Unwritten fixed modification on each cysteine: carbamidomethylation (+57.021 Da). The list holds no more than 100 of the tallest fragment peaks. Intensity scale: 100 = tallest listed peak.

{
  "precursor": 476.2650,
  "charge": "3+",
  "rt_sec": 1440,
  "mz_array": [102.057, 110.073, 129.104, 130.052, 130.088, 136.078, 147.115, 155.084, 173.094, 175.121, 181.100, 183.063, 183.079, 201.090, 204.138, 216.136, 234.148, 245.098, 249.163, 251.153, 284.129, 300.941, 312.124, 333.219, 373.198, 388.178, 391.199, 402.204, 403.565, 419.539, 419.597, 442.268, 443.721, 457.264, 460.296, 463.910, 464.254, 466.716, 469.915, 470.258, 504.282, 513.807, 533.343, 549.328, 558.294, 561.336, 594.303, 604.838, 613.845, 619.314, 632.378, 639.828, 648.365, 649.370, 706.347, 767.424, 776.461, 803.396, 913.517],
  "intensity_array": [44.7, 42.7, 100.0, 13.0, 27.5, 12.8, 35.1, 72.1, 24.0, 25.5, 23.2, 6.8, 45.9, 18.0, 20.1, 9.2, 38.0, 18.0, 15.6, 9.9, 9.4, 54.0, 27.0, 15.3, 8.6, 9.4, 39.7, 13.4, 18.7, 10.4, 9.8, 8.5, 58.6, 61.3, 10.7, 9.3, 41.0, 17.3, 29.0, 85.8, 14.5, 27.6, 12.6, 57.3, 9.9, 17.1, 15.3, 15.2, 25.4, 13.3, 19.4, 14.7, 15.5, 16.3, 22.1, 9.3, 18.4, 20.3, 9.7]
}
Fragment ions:
147.115 y1
234.148 y2
333.219 y3
533.343 y5
648.365 y6
776.461 y7
913.517 y8
457.264 y8 2+
513.807 y9 2+
549.328 y10 2+
613.845 y11 2+
649.370 y12 2+
201.090 b2
129.104 y1-H2O
130.088 y1-NH3
216.136 y2-H2O
604.838 y11-H2O 2+
183.079 b2-H2O
312.124 b3-H2O
102.057 a1
173.094 a2
470.258 parent-H2O 3+
251.153 internal IH
110.073 immonium H
Possible peptides:
1) EAEAIHKDTVVSK (prob. 99%)
Modified residues: none | Monoisotopic mass: 1425.7464 Da | Precursor error: +18.8 ppm | Bond coverage: 11 of 12 | Observed mass: 1425.773 Da

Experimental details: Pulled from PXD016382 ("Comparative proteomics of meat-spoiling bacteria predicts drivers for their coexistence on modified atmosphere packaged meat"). Recorded for this sample: material: bacterial cells; medium: meat simulation medium; time: exponential growth phase. Digestion: trypsin. Which instrument and fragmentation? Q Exactive HF-X and HCD.